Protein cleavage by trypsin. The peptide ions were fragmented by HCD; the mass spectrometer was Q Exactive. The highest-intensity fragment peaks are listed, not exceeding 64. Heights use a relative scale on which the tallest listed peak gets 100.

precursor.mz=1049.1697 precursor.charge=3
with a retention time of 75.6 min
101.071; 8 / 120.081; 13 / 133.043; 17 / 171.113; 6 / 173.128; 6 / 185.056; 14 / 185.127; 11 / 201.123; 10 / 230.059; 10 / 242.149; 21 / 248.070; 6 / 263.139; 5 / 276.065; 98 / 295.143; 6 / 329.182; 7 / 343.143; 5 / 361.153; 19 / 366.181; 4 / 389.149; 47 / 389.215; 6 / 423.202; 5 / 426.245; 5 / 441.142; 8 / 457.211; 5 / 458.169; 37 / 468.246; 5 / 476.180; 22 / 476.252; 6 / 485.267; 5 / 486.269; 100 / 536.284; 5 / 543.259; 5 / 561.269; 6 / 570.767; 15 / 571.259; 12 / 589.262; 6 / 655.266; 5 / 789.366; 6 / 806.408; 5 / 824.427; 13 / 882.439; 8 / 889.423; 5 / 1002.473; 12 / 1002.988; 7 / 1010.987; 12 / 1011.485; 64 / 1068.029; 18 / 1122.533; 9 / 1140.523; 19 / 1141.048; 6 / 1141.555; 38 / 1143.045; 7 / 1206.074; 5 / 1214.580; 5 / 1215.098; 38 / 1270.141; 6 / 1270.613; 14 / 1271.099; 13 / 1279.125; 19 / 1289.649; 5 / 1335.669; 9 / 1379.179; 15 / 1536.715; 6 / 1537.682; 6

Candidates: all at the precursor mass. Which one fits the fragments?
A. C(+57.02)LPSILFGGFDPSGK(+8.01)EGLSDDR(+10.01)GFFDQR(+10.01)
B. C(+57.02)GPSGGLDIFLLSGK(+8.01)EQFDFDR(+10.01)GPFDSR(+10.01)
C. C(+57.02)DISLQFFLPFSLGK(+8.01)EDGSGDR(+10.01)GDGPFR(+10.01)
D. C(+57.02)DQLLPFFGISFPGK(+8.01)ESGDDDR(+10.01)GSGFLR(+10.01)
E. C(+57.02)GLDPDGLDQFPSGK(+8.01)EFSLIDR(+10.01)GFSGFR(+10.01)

Option C.

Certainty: 0.99
Peak labels: 101.071 = Q immonium, 120.081 = F immonium, 133.043 = a1, 171.113 = internal LG, 173.128 = internal IS-CO, 185.127 = y1, 201.123 = internal IS, 242.149 = internal LQ, 248.070 = a2, 276.065 = b2, 295.143 = internal FF, 329.182 = internal SLQ, 361.153 = a3, 389.149 = b3, 389.215 = internal LQF, 423.202 = internal QFF, 458.169 = b4-H2O, 476.180 = b4, 476.252 = internal SLQF, 486.269 = y4, 536.284 = internal LQFF, 561.269 = a5, 570.767 = y11++, 571.259 = b5-H2O, 589.262 = b5, 789.366 = y15++, 806.408 = y7-H2O, 824.427 = y7, 889.423 = y17++, 1002.473 = y19-H2O++, 1011.485 = y19++, 1068.029 = y20++, 1140.523 = y11, 1141.555 = y21++, 1215.098 = y22++, 1270.613 = y23-NH3++, 1279.125 = y23++, 1335.669 = y24++, 1379.179 = y25++